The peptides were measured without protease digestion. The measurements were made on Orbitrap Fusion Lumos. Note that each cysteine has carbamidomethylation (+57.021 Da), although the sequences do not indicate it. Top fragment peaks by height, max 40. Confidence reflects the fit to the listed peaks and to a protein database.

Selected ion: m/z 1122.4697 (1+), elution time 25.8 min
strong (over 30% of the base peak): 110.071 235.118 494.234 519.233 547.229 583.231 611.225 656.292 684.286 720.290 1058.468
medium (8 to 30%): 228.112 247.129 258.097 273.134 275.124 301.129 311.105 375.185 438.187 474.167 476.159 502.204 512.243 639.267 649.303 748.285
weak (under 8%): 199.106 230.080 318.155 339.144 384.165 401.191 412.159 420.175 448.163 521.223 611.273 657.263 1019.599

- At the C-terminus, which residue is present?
  That is alanine (A).

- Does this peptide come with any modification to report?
  Yes, record oxidation on M2.

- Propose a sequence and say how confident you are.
  1) YM(+15.99)YHHPTSA (confidence 0.99)

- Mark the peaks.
  m/z 375.19: y4
m/z 512.24: y5
m/z 649.30: y6
m/z 311.11: b2
m/z 474.17: b3
m/z 611.23: b4
m/z 748.29: b5
m/z 494.23: y5-H2O
m/z 547.23: b4-CH4SO
m/z 684.29: b5-CH4SO
m/z 583.23: a4
m/z 720.29: a5
m/z 1058.47: prec-CH4SO
m/z 438.19: internal YHH
m/z 448.16: internal M(+15.99)YH
m/z 110.07: imm H

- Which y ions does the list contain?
  y4, y5 and y6.

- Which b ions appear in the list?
  b2, b3, b4 and b5.

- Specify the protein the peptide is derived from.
  Plexin domain-containing protein 2 (PLXDC2, Q6UX71, Homo sapiens), residues 476 to 484.